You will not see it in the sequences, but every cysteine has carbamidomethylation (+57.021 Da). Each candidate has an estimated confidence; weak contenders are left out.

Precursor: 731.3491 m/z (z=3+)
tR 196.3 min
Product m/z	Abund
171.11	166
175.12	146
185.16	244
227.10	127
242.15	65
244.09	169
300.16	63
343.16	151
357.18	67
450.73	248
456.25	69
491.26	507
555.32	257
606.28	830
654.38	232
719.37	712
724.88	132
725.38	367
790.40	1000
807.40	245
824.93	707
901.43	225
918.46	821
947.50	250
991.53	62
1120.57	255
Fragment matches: 175.12 is y1, 491.26 is y4, 606.28 is y5, 719.37 is y6, 790.40 is y7, 918.46 is y8, 171.11 is b2, 300.16 is b3, 357.18 is b4, 450.73 is y8-H2O++, 242.15 is internal-IQ, 244.09 is internal-QD
Top hit: GLEGSM[+15.9949]QDAAQGIQALDTQSR (80%); GLEASMQEAADGIQALDTQSR isolated at M+1 (10%)
The evidence is split between these peptides.
Neutral mass: 2191.025 Da

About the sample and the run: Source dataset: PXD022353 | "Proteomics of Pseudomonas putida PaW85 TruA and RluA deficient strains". Sample source (organism): Pseudomonas putida KT2440. Experimental condition: strain: PaW85 (KT2440 isogenic); material: whole cells; genotype: wild type; medium: M9 glucose + casamino acids; time: mid-log phase. For digestion, trypsin was used. Measurements were performed with LTQ Orbitrap XL as the instrument.